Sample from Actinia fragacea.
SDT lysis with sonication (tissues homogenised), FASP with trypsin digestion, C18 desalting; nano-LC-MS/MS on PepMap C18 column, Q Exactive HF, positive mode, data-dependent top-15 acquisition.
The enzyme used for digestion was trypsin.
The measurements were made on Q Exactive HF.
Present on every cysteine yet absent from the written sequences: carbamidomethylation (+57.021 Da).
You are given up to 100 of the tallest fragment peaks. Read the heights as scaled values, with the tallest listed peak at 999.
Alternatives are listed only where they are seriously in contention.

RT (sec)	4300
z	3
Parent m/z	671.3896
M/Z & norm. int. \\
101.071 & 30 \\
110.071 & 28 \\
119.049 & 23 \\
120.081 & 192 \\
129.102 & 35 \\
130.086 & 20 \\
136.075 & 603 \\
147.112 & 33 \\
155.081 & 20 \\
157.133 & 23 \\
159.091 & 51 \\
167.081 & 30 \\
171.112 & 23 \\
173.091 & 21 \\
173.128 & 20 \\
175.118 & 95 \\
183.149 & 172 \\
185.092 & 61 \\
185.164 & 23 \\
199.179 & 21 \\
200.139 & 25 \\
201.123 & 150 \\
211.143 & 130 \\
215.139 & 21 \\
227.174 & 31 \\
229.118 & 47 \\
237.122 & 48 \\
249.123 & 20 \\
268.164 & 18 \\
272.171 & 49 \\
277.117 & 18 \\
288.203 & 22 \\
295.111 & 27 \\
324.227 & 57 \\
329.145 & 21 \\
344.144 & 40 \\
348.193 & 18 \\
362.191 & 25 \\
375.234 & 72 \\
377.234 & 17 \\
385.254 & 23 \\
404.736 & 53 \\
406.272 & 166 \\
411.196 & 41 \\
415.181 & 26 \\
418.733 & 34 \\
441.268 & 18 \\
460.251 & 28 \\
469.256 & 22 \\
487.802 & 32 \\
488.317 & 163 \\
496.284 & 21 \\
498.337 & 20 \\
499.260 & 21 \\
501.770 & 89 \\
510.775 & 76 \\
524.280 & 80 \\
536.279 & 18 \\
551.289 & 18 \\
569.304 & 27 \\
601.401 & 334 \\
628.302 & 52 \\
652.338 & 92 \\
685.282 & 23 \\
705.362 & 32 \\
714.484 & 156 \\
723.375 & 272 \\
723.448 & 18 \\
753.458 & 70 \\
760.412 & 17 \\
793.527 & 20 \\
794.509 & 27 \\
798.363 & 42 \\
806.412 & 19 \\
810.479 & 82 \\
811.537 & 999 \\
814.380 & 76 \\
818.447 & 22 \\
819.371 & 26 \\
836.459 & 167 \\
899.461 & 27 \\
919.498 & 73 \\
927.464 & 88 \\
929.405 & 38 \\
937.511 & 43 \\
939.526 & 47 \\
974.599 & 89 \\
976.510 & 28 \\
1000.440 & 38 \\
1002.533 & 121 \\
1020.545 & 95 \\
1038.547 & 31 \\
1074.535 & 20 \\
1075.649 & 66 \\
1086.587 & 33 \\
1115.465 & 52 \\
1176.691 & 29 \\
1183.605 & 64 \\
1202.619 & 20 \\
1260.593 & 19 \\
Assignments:
101.071 imm. Q
110.071 imm. H
136.075 imm. Y
155.081 b2-H2O
173.091 b2
173.128 LS-CO internal
175.118 y1
183.149 PI-CO internal
199.179 IL-CO internal
201.123 LS internal
211.143 PI internal
215.139 LT internal
227.174 IL internal
288.203 y2
324.227 PIL internal
362.191 b7^2
375.234 y3
406.272 y7^2
411.196 b4
418.733 b8^2
460.251 b9-H2O^2
469.256 b9^2
487.802 y8^2
488.317 y4
496.284 a5
510.775 b10-H2O^2
524.280 b5
601.401 y5
652.338 b6
705.362 b7-H2O
714.484 y6
723.375 b7
793.527 y7-H2O
794.509 y7-NH3
811.537 y7
818.447 b8-H2O
836.459 b8
919.498 b9-H2O
937.511 b9
974.599 y8
1020.545 b10-H2O
1038.547 b10
1075.649 y9
1176.691 y10
1183.605 b11-H2O
Rank 1: TATHLQALTTYPILLSLR
How sure: 0.99
Mods: none | Elemental formula: C92H154N24O26 | Calculated mass: 2011.1466 Da | Precursor mass error: +0.2 ppm | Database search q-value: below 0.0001 | Precursor neutral mass: 2011.147 Da